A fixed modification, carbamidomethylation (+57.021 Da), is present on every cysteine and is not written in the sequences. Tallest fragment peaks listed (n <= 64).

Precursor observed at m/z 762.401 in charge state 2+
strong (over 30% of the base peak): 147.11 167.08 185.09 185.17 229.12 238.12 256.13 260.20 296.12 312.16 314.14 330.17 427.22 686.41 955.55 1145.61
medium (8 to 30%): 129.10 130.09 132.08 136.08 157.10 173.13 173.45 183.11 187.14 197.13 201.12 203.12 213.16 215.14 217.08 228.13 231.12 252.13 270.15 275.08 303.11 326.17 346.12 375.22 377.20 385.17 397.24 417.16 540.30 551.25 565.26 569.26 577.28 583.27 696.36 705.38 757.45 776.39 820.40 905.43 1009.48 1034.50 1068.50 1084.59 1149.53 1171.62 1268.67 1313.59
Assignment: PSAPSEPTAPTIDIK - 99%
PTMs: none | Formula: C67H110N16O24 | Calculated monoisotopic mass: 1522.7879 Da | Intensity explained: 68% | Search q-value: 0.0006 | Source protein: Autotransporter beta-domain protein (HMPREF0397_1283, D5RDJ8) | Location: 225-239 | Measured neutral mass: 1522.787 Da | Order taken from the database: P1-S2, P7-T8, P10-I12
Peak annotations:
  129.10 y1-H2O
  130.09 y1-NH3
  147.11 y1
  157.10 a2
  167.08 b2-H2O
  185.09 b2
  187.14 TI-CO internal
  197.13 TI-H2O internal
  201.12 ID-CO internal
  215.14 TI internal
  217.08 SE internal
  228.13 a3
  229.12 ID internal
  238.12 b3-H2O
  252.13 PTA-H2O internal
  256.13 b3
  260.20 y2
  270.15 PTA internal
  296.12 PSE-H2O internal
  312.16 TID-H2O internal
  314.14 PSE internal
  330.17 TID internal
  375.22 y3
  385.17 APSE internal
  427.22 PTID internal
  540.30 PTIDI internal
  551.25 b6-H2O
  569.26 b6
  583.27 PSEPTA internal
  686.41 y6
  757.45 y7
  955.55 y9
  1084.59 y10
  1171.62 y11
  1268.67 y12

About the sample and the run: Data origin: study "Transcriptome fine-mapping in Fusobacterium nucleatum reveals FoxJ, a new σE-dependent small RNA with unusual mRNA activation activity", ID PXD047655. The analysed material came from Fusobacterium nucleatum subsp. nucleatum ATCC 23726. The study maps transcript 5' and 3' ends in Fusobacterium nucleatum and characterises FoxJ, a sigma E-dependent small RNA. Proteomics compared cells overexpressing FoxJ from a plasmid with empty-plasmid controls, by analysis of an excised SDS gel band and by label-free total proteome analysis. Experimental condition: strain: ATCC 23726; material: cells; genome: NZ_CP028109.1. The enzyme used for digestion was trypsin. These are HCD spectra acquired on Orbitrap Fusion.